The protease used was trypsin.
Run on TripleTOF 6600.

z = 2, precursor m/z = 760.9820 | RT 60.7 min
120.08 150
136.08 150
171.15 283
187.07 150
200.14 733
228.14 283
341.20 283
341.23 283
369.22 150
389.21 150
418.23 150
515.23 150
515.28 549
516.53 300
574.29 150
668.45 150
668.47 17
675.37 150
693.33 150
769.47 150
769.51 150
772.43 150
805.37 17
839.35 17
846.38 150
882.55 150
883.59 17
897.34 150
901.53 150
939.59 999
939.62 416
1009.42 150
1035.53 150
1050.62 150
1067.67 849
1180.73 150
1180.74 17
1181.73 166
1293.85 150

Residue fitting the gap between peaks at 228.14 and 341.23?
The residue mass of leucine or isoleucine (L/I) is 113.08, which matches the gap of 113.09.

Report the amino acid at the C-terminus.
R = arginine.

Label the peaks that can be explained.
668.45 [y6], 769.51 [y7], 882.55 [y8], 939.59 [y9], 1067.67 [y10], 1180.74 [y11], 1293.85 [y12], 228.14 [b2], 341.23 [b3], 1050.62 [y10-NH3], 200.14 [a2]

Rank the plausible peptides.
NILIQGITILAPVR
Confidence: confident

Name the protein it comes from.
Probable polygalacturonase (GSVIVT00026920001, A7PZL3), residues 232 to 245; it is shared, with other genes numbering 1.

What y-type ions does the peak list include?
y6, y7, y8, y9, y10, y11 and y12.

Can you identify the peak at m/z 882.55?
At m/z 882.55 the ion is y8, which denotes the last 8 residues (ITILAPVR), charge 1+.

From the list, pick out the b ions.
b2 and b3.